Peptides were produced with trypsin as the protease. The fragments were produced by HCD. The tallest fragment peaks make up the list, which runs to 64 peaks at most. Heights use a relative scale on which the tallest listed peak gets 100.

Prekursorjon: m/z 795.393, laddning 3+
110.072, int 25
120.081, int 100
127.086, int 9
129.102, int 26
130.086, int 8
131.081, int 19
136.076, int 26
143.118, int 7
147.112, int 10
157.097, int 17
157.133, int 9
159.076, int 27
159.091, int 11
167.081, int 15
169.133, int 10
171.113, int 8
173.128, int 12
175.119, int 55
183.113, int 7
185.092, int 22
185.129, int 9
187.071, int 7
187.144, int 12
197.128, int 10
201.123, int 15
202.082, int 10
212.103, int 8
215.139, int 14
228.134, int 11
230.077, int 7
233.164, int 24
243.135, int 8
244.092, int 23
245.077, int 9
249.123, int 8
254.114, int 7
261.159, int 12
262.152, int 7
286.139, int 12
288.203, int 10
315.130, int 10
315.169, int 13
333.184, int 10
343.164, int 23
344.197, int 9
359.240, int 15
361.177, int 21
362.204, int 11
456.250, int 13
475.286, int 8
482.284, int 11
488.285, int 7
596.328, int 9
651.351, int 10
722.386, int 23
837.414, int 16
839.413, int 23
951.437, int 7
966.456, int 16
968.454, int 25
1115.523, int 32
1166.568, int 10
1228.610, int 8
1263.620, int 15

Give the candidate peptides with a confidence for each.
SAASNLFTEISPSLEDAYEALR
ID confidence: 0.99

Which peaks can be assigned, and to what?
- 120.081: immonium F
- 131.081: a2
- 136.076: immonium Y
- 159.076: b2
- 175.119: y1
- 212.103: b3-H2O
- 288.203: y2
- 344.197: int LFT-H2O
- 359.240: y3
- 362.204: int LFT
- 488.285: y4
- 651.351: y5
- 722.386: y6
- 837.414: y7
- 966.456: y8
- 1166.568: y10
- 1263.620: y11